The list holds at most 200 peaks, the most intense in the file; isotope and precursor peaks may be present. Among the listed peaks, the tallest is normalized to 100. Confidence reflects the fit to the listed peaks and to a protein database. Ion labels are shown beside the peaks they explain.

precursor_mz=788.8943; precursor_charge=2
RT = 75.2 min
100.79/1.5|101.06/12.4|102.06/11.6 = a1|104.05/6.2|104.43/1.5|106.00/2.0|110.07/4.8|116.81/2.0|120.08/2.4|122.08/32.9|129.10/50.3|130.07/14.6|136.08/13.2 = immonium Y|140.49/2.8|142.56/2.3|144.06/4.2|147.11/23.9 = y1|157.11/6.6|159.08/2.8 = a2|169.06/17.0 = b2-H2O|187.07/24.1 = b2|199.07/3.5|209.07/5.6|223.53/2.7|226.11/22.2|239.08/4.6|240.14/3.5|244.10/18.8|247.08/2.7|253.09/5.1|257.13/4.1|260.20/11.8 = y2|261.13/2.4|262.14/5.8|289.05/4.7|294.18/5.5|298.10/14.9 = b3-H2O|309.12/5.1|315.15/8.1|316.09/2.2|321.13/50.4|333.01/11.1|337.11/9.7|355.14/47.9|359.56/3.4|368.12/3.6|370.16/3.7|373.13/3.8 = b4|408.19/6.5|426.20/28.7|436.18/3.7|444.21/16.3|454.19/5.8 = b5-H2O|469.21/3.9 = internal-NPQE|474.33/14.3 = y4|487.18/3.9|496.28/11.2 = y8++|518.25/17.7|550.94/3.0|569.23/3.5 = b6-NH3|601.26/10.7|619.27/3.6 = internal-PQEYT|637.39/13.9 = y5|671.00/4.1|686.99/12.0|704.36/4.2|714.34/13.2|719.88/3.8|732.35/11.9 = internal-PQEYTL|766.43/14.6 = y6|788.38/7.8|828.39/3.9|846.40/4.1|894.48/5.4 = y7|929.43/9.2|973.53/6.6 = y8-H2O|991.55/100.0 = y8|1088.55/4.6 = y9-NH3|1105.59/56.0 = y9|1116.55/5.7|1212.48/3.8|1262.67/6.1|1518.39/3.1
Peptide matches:
1) EGEGVNPQEYTLIK [very high]
PTMs: none; Error: -2.5 ppm; Share of listed intensity explained: 41%; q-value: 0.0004; From protein: leucine--tRNA ligase (GSPATT00004878001, A0BIY8); Taxon: Paramecium tetraurelia; Observed mass: 1575.774 Da; Order not shown by the fragments: E1-G2, E3-G4, T11-L12

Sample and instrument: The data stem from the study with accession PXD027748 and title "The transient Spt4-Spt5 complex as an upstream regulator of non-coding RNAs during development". The sample is from Paramecium tetraurelia. Sample details: material: whole-cell extract; time: beginning of sexual cycle (meiosis); medium: WGP medium, then starved; extract: anti-FLAG immunoprecipitate. Cleavage enzyme: trypsin. Tandem mass spectra were obtained on Q Exactive.